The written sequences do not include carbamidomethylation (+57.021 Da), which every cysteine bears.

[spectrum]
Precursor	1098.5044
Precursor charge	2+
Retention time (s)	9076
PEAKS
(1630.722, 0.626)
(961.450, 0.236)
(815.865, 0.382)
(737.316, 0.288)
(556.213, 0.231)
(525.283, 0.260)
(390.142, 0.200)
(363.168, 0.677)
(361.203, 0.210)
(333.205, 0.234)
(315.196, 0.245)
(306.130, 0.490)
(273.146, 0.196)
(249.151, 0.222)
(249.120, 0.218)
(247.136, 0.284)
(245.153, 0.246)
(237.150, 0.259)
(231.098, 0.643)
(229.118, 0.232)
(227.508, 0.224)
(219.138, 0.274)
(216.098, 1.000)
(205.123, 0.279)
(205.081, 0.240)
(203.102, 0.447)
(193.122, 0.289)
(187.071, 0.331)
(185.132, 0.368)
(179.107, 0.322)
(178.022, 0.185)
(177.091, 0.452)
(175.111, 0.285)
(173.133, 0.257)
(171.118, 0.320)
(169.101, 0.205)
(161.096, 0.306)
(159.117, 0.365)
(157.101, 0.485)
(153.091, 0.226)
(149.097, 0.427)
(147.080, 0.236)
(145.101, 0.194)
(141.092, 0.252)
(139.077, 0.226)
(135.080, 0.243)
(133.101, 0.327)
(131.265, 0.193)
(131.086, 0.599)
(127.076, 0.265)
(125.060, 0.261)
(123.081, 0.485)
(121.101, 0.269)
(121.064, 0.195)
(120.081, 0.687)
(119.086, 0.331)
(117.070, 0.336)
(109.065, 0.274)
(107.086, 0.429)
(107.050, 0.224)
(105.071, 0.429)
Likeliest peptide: TNFLNM(ox)QIDKYMDLFTEG
Conf.: 85%
PTMs: oxidation on M6
Molecular formula: C97H146N22O32S2
Calculated monoisotopic mass: 2194.9915 Da
Mass error: +1.3 ppm
Explained intensity: 26%
Backbone bonds with an ion: 6 of 17
From protein: Probable 2-methylcitrate dehydratase (PDH1, Q12428)
Organism: Saccharomyces cerevisiae
Assigned peaks: 205.081 [y2] | 306.130 [y3] | 216.098 [b2] | 363.168 [b3] | 737.316 [b6] | 1630.722 [b13] | 815.865 [b13++] | 187.071 [y2-H2O] | 961.450 [b8-NH3] | 390.142 [int. NM(ox)Q] | 120.081 [imm. F]

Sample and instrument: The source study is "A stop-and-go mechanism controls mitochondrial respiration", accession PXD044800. Sampled organism(s): Saccharomyces cerevisiae. The sample: material: mitochondria. The peptides come from proteins digested with trypsin. MS instrument: Orbitrap Exploris 480.